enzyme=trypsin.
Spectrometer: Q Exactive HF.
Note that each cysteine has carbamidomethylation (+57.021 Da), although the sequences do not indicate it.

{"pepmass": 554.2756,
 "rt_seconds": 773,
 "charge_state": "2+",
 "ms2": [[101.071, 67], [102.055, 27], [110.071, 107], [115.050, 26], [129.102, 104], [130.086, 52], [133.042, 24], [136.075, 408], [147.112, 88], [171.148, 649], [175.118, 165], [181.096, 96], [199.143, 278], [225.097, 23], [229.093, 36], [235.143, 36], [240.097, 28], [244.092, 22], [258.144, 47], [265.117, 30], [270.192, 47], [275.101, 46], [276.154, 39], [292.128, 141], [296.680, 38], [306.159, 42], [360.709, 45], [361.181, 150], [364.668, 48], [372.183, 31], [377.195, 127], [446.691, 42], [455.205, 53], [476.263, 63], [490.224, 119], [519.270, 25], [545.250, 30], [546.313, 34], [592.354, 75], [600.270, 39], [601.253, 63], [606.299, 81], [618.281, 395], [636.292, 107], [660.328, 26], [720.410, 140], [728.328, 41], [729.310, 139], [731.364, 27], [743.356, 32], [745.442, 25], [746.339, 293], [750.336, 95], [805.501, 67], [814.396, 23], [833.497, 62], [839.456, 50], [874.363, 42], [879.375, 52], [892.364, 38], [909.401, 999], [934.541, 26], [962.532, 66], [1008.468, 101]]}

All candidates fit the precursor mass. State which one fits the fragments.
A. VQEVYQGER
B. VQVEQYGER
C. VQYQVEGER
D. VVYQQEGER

Result: D, VVYQQEGER.

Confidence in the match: confident
Ions assigned: 101.071 = imm Q, 102.055 = imm E, 136.075 = imm Y, 171.148 = a2, 175.118 = y1, 199.143 = b2, 292.128 = internal YQ, 361.181 = y3, 364.668 = y6-H2O(2+), 446.691 = y7-NH3(2+), 455.205 = y7(2+), 490.224 = y4, 600.270 = y5-H2O, 601.253 = y5-NH3, 618.281 = y5, 728.328 = y6-H2O, 729.310 = y6-NH3, 746.339 = y6, 909.401 = y7, 1008.468 = y8
Probable co-eluting peptide: RLPPQQIEK, 2+, precursor 554.83. Ions: 147.112 = y1, 270.192 = b2, 276.154 = y2, 592.354 = b5, 720.410 = b6, 833.497 = b7, 839.456 = y7, 962.532 = b8